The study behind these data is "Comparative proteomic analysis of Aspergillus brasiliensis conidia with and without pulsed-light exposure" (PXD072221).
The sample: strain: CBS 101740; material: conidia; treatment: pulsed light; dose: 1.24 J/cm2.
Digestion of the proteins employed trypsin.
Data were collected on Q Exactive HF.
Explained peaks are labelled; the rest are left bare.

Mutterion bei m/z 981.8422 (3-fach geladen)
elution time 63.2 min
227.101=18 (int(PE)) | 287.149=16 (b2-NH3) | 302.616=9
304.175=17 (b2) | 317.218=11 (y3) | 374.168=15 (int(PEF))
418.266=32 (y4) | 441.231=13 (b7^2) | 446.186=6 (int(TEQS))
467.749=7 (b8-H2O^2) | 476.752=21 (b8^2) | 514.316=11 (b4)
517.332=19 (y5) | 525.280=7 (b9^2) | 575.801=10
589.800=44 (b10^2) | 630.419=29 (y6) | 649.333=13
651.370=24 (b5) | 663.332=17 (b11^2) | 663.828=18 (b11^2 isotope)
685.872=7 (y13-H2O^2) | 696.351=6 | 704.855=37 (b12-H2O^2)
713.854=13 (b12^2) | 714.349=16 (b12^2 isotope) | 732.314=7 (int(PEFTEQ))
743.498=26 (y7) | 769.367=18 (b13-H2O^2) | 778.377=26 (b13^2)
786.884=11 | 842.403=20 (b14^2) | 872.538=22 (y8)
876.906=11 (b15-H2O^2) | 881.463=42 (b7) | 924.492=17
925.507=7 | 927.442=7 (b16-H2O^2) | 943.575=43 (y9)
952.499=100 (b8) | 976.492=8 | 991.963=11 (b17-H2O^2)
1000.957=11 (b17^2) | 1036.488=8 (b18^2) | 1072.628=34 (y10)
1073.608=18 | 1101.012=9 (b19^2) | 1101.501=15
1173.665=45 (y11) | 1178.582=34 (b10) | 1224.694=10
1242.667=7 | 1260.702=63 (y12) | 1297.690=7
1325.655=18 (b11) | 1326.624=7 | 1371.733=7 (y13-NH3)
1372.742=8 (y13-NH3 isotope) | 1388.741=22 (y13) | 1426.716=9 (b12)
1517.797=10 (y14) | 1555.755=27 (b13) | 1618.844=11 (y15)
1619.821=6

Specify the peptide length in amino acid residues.
It contains 26 residues.

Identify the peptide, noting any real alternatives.
FRPIHTEAPEFTEQSTEAEILVTGIK - secure, 99%